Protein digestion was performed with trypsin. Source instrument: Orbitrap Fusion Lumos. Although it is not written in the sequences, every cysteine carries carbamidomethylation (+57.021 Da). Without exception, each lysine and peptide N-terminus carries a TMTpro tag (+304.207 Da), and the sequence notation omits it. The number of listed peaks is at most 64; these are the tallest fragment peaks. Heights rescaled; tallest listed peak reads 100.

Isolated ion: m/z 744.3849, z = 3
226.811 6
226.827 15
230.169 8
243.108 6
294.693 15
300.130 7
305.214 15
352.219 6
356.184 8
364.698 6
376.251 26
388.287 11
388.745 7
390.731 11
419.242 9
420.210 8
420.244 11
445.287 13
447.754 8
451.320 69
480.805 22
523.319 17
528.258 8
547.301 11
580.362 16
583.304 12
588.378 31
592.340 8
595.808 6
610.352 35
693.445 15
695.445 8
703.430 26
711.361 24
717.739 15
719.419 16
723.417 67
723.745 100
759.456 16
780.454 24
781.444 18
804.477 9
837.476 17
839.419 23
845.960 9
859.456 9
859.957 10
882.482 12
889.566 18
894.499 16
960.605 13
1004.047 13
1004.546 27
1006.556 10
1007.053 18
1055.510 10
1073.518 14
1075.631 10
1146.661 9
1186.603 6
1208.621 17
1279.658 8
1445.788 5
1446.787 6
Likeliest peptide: DYQQFSLYYMHK (prob. 99%)
Formula: C92[13C]14H153N19[15N]4O27S; Precursor mass error: -2.2 ppm; Explained intensity: 25%; Bond coverage: 10 of 11; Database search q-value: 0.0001; Precursor neutral mass: 2230.133 Da
Marked peaks:
| m/z | ion |
|---|---|
| 294.693 | y_2²⁺ |
| 305.214 | tag ion |
| 420.244 | b_1 |
| 451.320 | y_1 |
| 583.304 | b_2 |
| 588.378 | y_2 |
| 711.361 | b_3 |
| 719.419 | y_3 |
| 839.419 | b_4 |
| 882.482 | y_4 |
| 1055.510 | b_6-H2O |
| 1073.518 | b_6 |
| 1186.603 | b_7 |